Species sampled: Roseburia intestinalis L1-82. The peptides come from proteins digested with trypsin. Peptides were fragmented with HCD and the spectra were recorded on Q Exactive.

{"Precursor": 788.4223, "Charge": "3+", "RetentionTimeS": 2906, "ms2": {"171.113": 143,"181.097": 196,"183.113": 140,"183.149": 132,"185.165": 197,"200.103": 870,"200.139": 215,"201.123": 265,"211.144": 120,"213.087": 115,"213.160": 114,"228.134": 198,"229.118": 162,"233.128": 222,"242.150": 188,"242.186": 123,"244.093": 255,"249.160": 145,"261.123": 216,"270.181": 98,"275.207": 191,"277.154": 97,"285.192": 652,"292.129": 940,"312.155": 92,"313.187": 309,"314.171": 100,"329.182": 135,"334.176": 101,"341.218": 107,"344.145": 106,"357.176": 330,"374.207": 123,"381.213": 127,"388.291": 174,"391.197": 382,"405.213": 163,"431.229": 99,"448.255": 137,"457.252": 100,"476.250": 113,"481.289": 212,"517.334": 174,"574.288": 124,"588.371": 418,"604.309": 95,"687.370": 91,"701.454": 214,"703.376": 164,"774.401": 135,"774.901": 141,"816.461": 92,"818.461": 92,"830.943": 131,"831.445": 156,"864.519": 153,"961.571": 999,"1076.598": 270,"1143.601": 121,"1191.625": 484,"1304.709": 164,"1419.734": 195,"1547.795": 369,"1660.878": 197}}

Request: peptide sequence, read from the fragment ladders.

The 3+ precursor at m/z 788.4223 corresponds to a neutral mass of 2362.245 Da.

y series, reading in from the C-terminus, initial value water plus a proton (19.018):
y2 275.207: +256.189 = maybe K + K
y3 388.291: +113.084 = L/I
y4 517.334: +129.043 = E
y5 588.371: +71.037 = A
y6 701.454: +113.083 = L/I
y7 864.519: +163.065 = Y
y8 961.571: +97.052 = P
y9 1076.598: +115.027 = D
y10 1191.625: +115.027 = D
y11 1304.709: +113.084 = L/I
y12 1419.734: +115.025 = D
y? 1547.795: +128.061 = a gap that could be Q, or A + G
y? 1660.878: +113.083 = L/I
MH+ - last y ion: 702.37 = a gap, not read here

Stepping through the b ions from the N-terminus, beginning from a proton (1.007):
b? 200.103: +199.096 = a gap that could be A + Q
b? 313.187: +113.084 = L/I
b? 476.250: +163.063 = Y
b? 604.309: +128.059 = Q
b? 703.376: +99.067 = V
b? 816.461: +113.085 = L/I

So far the sequence reads [gap 199.096]LYQVL[gap 128.061]DLDDPYLAEL[gap 256.189], with masses in place of the unread parts. Mass does not tell L from I, so L stands for either.

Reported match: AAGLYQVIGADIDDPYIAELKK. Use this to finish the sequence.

199.096 Da is AAG, whose residues add up to 199.096.
128.061 Da is GA, whose residues add up to 128.059.
256.189 Da is KK, whose residues add up to 256.190.
The whole peptide comes to 2362.242 Da, against 2362.245 measured.

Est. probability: 99%
Identified fragments: 171.113: GL internal, 185.165: VI-CO internal, 200.103: b(3), 200.139: QV-CO internal, 201.123: DI-CO internal, 213.087: DP internal, 213.160: VI internal, 228.134: QV internal, 229.118: DI internal, 233.128: PY-CO internal, 242.150: AGL internal, 242.186: LK internal, 244.093: GAD internal, 249.160: LY-CO internal, 261.123: PY internal, 270.181: VIG internal, 275.207: y(2), 277.154: LY internal, 285.192: a(4), 292.129: YQ internal, 313.187: b(4), 314.171: IAE internal, 334.176: GLY internal, 341.218: QVI internal, 344.145: DID internal, 357.176: IGAD internal, 374.207: PYI internal, 388.291: y(3), 391.197: YQV internal, 405.213: LYQ internal, 448.255: a(5), 476.250: b(5), 481.289: y(8) 2+, 517.334: y(4), 574.288: PYIAE internal, 588.371: y(5), 604.309: b(6), 687.370: PYIAEL internal, 701.454: y(6), 703.376: b(7), 774.401: y(14) 2+, 774.901: y(14) 2+ iso1, 816.461: b(8), 830.943: y(15) 2+, 831.445: y(15) 2+ iso1, 864.519: y(7), 961.571: y(8), 1076.598: y(9), 1191.625: y(10), 1304.709: y(11), 1419.734: y(12), 1547.795: y(14), 1660.878: y(15)